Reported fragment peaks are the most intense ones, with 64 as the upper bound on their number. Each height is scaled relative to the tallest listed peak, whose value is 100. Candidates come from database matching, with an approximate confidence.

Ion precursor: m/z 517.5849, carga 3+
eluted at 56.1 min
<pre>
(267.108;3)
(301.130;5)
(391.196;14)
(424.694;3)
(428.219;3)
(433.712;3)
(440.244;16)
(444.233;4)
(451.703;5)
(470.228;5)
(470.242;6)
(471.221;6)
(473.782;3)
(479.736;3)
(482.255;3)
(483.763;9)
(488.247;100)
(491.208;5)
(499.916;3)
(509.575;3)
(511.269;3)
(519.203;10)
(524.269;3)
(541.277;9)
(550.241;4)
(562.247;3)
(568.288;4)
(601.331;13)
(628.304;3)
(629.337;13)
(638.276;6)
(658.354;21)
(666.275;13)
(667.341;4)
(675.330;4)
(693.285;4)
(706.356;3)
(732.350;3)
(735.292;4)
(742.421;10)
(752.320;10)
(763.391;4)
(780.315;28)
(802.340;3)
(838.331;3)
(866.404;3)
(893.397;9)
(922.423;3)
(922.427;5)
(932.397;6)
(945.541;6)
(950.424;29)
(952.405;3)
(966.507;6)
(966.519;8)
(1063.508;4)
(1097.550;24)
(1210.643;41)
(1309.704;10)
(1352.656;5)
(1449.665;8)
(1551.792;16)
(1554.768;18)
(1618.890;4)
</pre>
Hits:
  SMYHFNIGIPTDR	weak
  SMYHFNIGLPTDR	weak
Leucine and isoleucine cannot be told apart here.
Measured neutral mass: 1549.733 Da
Peak labels for the first candidate: 391.196 y3 +TDR | 488.247 y4 +P | 601.331 y5 +I | 658.354 y6 +G | 732.350 y12++ | 519.203 b4 | 666.275 b5 +F | 780.315 b6 +N | 893.397 b7 +I | 950.424 b8 +G | 1063.508 b9 +I | 470.242 y4-H2O | 471.221 y4-NH3 | 932.397 b8-H2O | 491.208 a4 | 638.276 a5 | 752.320 a6 | 922.427 a8 | 301.130 int(YH)

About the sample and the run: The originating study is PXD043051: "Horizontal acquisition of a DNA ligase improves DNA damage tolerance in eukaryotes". Taxonomy: Adineta vaga. Sample details: material: whole animal soluble protein extract. Protease for the digest: trypsin. Spectrometer: timsTOF Pro.